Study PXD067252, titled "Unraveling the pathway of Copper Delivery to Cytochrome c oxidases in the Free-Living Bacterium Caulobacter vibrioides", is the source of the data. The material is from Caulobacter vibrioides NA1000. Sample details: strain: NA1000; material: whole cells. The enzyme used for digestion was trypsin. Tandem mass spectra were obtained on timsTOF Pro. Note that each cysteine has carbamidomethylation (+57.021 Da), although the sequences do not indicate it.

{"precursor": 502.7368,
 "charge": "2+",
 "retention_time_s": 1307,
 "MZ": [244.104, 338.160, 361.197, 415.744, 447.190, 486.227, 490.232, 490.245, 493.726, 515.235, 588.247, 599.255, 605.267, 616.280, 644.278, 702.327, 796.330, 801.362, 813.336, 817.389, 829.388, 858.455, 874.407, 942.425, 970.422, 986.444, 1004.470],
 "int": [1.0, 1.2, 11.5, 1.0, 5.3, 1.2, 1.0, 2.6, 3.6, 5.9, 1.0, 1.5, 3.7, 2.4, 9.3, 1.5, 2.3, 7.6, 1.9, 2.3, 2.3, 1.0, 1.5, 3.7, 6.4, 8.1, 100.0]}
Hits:
- WGRDEWR	high
PTMs: none
Monoisotopic mass: 1003.4624 Da
Mass error: -3.3 ppm
Bonds covered: 3 of 6
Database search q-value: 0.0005
From protein: Conserved transmembrane protein (CCNA_02679, A0A0H3CCQ7)
Protein positions: 79-85
Fragment ions:
mz,ion
361.197,y2
490.245,y3
515.235,b4
605.267,y4
616.280,a5
644.278,b5
801.362,y6-NH3
813.336,b6-NH3
1004.470,precursor